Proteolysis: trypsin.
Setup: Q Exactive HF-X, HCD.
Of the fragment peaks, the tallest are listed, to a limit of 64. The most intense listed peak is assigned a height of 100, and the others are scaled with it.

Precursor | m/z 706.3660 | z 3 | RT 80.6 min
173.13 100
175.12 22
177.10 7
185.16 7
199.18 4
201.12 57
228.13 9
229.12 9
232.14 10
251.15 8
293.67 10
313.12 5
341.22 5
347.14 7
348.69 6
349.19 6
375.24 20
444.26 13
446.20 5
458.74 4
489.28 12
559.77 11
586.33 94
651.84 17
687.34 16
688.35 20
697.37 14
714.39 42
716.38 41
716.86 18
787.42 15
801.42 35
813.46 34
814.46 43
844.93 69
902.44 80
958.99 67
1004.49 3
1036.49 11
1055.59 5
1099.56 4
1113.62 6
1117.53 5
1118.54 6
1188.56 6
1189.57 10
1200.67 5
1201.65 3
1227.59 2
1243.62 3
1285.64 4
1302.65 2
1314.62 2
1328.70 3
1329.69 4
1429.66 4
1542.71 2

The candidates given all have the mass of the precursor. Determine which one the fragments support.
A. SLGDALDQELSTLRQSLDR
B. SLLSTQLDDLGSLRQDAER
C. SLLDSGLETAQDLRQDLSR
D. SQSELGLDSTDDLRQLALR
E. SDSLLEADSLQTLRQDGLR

C: SLLDSGLETAQDLRQDLSR.

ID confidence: near certain
Marked peaks:
173.13,a2
902.44,y16^2+
844.93,y15^2+
958.99,y17^2+
201.12,b2
801.42,y14^2+
175.12,y1
375.24,y3
651.84,y11^2+
444.26,y7^2+
229.12,internal LD
1285.64,y11-NH3